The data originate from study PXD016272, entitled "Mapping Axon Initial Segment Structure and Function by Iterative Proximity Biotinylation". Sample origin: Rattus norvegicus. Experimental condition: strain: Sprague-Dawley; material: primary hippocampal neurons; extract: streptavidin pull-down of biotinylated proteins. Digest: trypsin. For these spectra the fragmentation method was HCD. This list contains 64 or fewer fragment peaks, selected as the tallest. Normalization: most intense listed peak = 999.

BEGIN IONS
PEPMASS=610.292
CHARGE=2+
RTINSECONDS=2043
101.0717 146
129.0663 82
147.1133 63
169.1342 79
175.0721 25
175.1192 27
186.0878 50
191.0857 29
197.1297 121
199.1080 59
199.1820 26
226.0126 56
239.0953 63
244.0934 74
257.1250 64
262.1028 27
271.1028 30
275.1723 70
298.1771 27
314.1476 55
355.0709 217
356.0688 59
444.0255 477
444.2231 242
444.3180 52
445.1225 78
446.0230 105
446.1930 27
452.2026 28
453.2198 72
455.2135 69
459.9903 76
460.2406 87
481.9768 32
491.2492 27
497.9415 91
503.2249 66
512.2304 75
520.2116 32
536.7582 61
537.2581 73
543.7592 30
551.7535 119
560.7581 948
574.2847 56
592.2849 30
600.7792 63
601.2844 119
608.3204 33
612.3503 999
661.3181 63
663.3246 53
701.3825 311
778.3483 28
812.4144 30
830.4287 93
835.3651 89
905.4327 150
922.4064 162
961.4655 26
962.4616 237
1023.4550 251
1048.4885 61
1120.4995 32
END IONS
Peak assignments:
a2 169.1342
y1 175.1192
b2 197.1297
b3 298.1771
y10-H2O++ 503.2249
y10++ 512.2304
y11-H2O++ 551.7535
y11++ 560.7581
precursor-H2O++ 601.2844
y6 663.3246
y7 778.3483
y8 835.3651
y9 922.4064
y10 1023.4550
y11 1120.4995
Possible sequences:
1. VPTSGDC[Carbamidomethyl]GLGTR - 99%
Formula: C48H82N16O19S | Theoretical neutral mass: 1218.5663 Da | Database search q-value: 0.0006 | Protein: Pleiotrophin (Ptn, P63090) | Position in protein: 56-67 | Species: Rattus norvegicus | Termini: one end was not made by the enzyme | Stretches of unproven order: C7-T11